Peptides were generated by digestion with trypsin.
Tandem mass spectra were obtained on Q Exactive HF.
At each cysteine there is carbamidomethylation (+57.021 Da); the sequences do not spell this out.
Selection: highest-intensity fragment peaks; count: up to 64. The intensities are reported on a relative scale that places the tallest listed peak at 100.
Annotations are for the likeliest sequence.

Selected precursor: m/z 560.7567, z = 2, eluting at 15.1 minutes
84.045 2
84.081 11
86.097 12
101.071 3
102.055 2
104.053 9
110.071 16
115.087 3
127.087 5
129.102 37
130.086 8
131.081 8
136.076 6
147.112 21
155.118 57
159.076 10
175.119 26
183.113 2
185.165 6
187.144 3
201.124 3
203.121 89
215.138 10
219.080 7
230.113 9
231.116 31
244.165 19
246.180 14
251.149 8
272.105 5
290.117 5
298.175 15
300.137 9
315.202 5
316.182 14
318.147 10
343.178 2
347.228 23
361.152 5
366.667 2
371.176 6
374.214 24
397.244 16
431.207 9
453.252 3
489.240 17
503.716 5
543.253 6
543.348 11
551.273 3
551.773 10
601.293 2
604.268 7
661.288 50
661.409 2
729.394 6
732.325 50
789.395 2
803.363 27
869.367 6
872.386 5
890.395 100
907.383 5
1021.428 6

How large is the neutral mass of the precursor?
(m/z − 1.00728) × 2 = 1119.499 Da.

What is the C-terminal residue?
That is arginine (R).

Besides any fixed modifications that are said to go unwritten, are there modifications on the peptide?
None.

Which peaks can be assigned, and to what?
175.119: y(1) | 374.214: y(3) | 489.240: y(4) | 604.268: y(5) | 661.288: y(6) | 732.325: y(7) | 366.667: y(7)^2+ | 803.363: y(8) | 890.395: y(9) | 1021.428: y(10) | 231.116: b(2) | 318.147: b(3) | 872.386: y(9)-H2O | 300.137: b(3)-H2O | 371.176: b(4)-H2O | 203.121: a(2) | 131.081: internal SA-CO | 159.076: internal SA | 219.080: internal MS | 230.113: internal SAA | 272.105: internal MSA-H2O | 290.117: internal MSA | 361.152: internal MSAA | 84.045: imm. Q-NH3 | 101.071: imm. Q | 104.053: imm. M

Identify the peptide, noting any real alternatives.
VMSAAGDDAQR
Reliability: confident
Other possibilities: n/a

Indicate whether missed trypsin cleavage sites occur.
The peptide contains none.

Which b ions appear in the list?
b2 and b3.

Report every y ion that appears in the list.
y1, y3, y4, y5, y6, y7, y8, y9 and y10.

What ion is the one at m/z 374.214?
Peak m/z 374.214 -> y(3): the last 3 residues (AQR), charge 1+.